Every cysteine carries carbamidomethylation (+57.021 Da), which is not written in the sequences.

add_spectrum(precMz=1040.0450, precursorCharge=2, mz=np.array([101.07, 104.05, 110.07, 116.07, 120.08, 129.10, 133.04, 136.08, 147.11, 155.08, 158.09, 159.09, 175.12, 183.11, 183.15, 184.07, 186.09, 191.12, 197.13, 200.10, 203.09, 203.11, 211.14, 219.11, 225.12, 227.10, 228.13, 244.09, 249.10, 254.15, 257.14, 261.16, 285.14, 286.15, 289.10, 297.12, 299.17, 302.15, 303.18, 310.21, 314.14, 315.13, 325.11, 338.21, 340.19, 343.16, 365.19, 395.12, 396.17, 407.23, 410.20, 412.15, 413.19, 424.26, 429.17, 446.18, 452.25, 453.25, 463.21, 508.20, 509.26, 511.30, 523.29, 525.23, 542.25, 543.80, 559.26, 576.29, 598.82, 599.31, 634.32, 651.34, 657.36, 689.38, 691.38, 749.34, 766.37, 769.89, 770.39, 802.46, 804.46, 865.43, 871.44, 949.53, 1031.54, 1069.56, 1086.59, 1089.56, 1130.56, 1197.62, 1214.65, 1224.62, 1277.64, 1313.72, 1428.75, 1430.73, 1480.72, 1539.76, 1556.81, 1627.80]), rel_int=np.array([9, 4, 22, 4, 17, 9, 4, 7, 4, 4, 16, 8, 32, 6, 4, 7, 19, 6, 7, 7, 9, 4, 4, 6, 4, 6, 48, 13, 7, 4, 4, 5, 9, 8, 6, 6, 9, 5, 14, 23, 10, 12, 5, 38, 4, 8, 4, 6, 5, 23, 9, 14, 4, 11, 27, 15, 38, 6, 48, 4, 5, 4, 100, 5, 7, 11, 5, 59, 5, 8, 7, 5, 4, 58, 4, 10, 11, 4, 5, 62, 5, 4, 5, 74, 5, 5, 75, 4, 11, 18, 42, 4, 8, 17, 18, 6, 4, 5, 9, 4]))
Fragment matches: b5 (523.29) | y8 (1086.59) | y7 (949.53) | y6 (802.46) | y4 (576.29) | y5 (689.38) | IN internal (228.13) | y3 (463.21) | y9 (1214.65) | b4 (452.25) | b3 (338.21) | y1 (175.12) | NAQD internal (429.17) | a3 (310.21) | immonium H (110.07) | NA internal (186.09) | y9-NH3 (1197.62) | y11 (1428.75) | y10 (1313.72) | immonium F (120.08) | y1-NH3 (158.09) | y3-NH3 (446.18) | y2 (303.18) | QD internal (244.09) | AQD internal (315.13) | b7 (766.37) | b10 (1130.56) | a4 (424.26) | y8 2+ (543.80) | NAQ internal (314.14) | b7-NH3 (749.34) | INA internal (299.17) | HF internal (285.14) | immonium Q (101.07) | y12 (1556.81) | y9-NH3 2+ (599.31) | y2-NH3 (286.15) | b11 (1277.64) | QDV internal (343.16) | AQ internal (200.10) | a2 (197.13) | b6-NH3 (634.32) | CQ internal (289.10) | b6 (651.34) | precursor-NH3 2+ (1031.54) | y8-NH3 (1069.56) | y12-NH3 2+ (770.39) | FL internal (261.16) | y14 2+ (871.44) | y4-NH3 (559.26) | QHF internal (413.19) | b2 (225.12) | y12-H2O 2+ (769.89) | b8 (865.43) | HF-CO internal (257.14) | VQH internal (365.19) | y10 2+ (657.36) | HFLL internal (511.30) | immonium C(cam) (133.04)
Proposed peptide: [-17.0265]-QLINAQDVQHFLLLCQR
Est. probability: 99%
Formula: C92H147N27O26S; Calculated mass: 2078.0731 Da; Mass error: +1.1 ppm; Share of listed intensity explained: 82%; Neutral mass: 2078.075 Da

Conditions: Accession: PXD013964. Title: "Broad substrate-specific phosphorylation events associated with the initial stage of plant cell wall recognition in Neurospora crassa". Source organism: Neurospora crassa. Conditions of this sample: strain: FGSC 2489; genotype: wild type; medium: Vogel's salts, pre-grown on 2% sucrose; treatment: D-galacturonic acid + L-rhamnose; dose: 1 mM each; time: 2 minute. Proteolysis: trypsin. The instrument in this experiment was Q Exactive.